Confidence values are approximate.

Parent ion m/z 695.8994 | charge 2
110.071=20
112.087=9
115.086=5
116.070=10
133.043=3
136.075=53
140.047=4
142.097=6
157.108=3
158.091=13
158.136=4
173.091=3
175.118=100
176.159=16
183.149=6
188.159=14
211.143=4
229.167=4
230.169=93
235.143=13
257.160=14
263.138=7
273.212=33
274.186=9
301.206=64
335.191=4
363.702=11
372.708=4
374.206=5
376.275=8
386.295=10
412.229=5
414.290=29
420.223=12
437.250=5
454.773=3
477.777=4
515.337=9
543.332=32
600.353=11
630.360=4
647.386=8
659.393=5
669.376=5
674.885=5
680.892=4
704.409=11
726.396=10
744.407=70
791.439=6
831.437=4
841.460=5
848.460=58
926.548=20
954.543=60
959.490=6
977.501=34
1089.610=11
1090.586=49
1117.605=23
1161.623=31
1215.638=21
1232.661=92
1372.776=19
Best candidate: (+229.16)-ALEGSGPLYVR (confidence 99%)
Molecular formula: C60[13C]4H104N15[15N]O18
Backbone bonds with an ion: 10 of 10
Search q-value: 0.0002
Source protein: Calponin-homology (CH) domain-containing protein (NEMVEDRAFT_v1g240553, A7RTE6)
Protein positions: 1354-1364
Labelled peaks:
y1	175.118
y2	274.186
y3	437.250
y5	647.386
y6	704.409
y7	791.439
y8	848.460
y9	977.501
y10	1090.586
b1	301.206
b2	414.290
b3	543.332
b4	600.353
b6	744.407
b7	841.460
b8	954.543
b9	1117.605
y1-H2O	157.108
y1-NH3	158.091
y2-NH3	257.160
y3-NH3	420.223
y5-NH3	630.360
y8-NH3	831.437
y9-H2O	959.490
b5-H2O	669.376
b6-H2O	726.396
a1	273.212
a2	386.295
a3	515.337
a8	926.548
a9	1089.610
PL-CO internal	183.149
PL internal	211.143
YV-CO internal	235.143
YV internal	263.138
PLY internal	374.206
immonium R-NH3	112.087
immonium Y	136.075
tag ion	230.169

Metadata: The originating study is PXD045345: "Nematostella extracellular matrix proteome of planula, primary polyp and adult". The sample under study is from Nematostella vectensis. Experimental condition: material: decellularized mesoglea (extracellular matrix). Cleavage enzyme: trypsin. MS used: Q Exactive.